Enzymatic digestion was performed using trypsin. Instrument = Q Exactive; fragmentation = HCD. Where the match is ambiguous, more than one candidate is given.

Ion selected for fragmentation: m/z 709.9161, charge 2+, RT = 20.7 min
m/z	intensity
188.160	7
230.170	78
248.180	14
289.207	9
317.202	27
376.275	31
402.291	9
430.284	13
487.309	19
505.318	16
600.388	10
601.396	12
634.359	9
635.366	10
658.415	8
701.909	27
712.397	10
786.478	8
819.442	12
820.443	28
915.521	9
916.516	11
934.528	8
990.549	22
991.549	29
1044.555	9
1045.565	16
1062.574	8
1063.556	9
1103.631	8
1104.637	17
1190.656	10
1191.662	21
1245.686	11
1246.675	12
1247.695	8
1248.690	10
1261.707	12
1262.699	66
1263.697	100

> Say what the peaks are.
376.275 [y1]; 505.318 [y2]; 634.359 [y3]; 819.442 [y5]; 317.202 [b1]; 430.284 [b2]; 487.309 [b3]; 600.388 [b4]; 289.207 [a1]; 402.291 [a2]; 230.170 [cleaved tag]

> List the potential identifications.
(+229.16)-SLGLGQEEK(+229.16)
Conf.: firm

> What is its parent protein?
(thale cress) hypothetical protein (AT9943_LOCUS2847, A0A7G2DZ50), residues 125 to 133; the same sequence is also encoded elsewhere (other genes: 1).

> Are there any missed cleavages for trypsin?
It has none.

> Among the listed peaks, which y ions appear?
y1, y2, y3 and y5.